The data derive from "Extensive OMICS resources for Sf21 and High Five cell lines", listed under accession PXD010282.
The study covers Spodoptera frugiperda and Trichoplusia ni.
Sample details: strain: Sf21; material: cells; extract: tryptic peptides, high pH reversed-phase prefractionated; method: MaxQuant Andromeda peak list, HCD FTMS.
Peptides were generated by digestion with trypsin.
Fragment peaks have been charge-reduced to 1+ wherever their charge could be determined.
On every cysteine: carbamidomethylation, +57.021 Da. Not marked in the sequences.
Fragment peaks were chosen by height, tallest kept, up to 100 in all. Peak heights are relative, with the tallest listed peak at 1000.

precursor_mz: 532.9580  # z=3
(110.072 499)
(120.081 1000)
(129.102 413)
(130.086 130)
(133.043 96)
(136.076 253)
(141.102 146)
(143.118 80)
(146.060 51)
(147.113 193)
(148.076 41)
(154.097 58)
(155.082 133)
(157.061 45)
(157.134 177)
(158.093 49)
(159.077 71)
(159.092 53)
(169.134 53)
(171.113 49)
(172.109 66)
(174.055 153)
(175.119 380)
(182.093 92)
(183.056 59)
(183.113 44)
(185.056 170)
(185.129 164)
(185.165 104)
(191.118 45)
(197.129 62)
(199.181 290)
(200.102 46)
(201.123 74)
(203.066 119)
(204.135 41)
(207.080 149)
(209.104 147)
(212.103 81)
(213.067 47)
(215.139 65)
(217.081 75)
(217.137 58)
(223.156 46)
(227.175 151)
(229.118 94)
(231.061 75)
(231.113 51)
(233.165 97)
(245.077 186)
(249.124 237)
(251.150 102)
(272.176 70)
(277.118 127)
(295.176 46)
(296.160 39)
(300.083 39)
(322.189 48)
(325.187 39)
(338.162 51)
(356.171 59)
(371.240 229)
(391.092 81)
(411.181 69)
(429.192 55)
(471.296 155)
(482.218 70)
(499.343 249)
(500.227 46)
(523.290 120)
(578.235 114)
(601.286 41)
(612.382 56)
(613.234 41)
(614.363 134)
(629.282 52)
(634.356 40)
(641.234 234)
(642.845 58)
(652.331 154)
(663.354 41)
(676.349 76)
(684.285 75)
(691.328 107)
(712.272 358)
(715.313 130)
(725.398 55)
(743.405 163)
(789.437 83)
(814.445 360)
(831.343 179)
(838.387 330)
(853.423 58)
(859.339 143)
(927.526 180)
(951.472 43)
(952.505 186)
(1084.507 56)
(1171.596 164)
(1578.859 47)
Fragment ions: 158.093 is y1-NH3 | 172.109 is a2 | 175.119 is y1 | 182.093 is b2-H2O | 200.102 is b2 | 295.176 is b3-H2O | 296.160 is b3-NH3 | 371.240 is y3 | 523.290 is b5-H2O | 614.363 is y5 | 642.845 is y11++ | 652.331 is b6-H2O | 725.398 is y6-H2O | 743.405 is y6 | 814.445 is y7 | 927.526 is y8 | 1171.596 is y10
Match: QALLDELAEDKPVR
Estimated probability: 99%
Alternatives: none
Intensity explained: 19% | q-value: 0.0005 | Observed mass: 1595.852 Da